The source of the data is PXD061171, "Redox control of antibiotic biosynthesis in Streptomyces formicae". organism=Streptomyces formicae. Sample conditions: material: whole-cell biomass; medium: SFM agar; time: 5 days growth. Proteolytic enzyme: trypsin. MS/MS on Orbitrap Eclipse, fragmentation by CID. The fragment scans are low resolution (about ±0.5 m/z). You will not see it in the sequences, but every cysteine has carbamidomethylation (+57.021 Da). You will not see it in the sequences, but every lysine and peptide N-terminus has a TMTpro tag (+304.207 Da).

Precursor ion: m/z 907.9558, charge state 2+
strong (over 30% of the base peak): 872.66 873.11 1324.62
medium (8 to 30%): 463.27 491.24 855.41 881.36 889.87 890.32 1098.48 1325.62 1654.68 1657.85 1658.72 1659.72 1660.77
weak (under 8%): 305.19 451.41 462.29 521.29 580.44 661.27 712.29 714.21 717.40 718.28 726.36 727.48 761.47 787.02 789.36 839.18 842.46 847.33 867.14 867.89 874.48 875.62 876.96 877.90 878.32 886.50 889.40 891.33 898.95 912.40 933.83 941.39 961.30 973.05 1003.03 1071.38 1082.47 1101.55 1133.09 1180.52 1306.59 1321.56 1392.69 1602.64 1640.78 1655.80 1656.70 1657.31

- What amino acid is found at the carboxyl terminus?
  Arginine (R).

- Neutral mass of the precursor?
  1813.897 Da; that is (m/z − 1.00728) times 2.

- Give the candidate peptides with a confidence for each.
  {"WPEGESSMLAFTR": 0.99}

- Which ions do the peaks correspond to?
  463.27: a1; 491.24: b1; 521.29: y9^2+; 717.40: b3; 718.28: b3 13C; 898.95: parent-18^2+; 912.40: y8; 1098.48: y10; 1180.52: a8; 1306.59: y12-18; 1321.56: b9; 1324.62: y12; 1325.62: y12 13C; 1392.69: b10; 1640.78: b12

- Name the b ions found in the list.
  b1, b3, b9, b10 and b12.